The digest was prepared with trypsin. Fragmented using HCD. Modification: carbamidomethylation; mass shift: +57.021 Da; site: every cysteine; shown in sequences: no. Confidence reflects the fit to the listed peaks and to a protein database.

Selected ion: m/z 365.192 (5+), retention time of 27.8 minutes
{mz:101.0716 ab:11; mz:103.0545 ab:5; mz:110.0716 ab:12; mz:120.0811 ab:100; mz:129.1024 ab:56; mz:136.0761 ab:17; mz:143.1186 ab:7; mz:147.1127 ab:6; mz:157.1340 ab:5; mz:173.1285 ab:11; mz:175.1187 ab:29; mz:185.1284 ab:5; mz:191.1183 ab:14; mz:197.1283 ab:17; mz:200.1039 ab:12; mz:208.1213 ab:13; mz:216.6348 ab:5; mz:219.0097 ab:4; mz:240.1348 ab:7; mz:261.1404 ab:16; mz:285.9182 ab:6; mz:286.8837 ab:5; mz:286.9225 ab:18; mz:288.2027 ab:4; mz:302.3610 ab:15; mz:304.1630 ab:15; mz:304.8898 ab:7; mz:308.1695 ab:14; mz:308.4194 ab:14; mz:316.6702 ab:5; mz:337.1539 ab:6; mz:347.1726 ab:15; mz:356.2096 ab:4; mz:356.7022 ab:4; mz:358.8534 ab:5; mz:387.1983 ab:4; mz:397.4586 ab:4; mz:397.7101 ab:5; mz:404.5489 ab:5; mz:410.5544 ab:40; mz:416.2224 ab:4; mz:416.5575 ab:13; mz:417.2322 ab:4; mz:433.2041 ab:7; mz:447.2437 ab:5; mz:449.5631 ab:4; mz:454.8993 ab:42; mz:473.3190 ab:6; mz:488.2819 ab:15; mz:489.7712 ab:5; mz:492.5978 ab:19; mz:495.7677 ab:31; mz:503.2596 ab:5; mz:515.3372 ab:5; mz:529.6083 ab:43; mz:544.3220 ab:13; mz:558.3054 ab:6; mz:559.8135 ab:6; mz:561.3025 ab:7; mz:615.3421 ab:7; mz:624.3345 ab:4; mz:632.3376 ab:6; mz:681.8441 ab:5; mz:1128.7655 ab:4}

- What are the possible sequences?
  FAQIDEKTEKAKEER, firm

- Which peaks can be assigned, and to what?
  101.0716  imm. Q
120.0811  imm. F
175.1187  y1
191.1183  a2
304.1630  y2
316.6702  y5 2+
347.1726  b3
416.5575  y10 3+
433.2041  y3
454.8993  y11 3+
492.5978  y12 3+
495.7677  y8 2+
559.8135  y9 2+
561.3025  y4
624.3345  y10 2+
632.3376  y5
681.8441  y11 2+

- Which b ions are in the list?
  b3.

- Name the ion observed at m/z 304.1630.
  The peak at m/z 304.1630 is assigned to y2, which represents the last 2 residues (ER), charge 1+.

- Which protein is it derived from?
  Inner centromere protein (INCENP, Q9NQS7), residues 603 to 617.

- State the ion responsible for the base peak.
  m/z 120.0811 represents imm. F, namely the immonium ion of phenylalanine.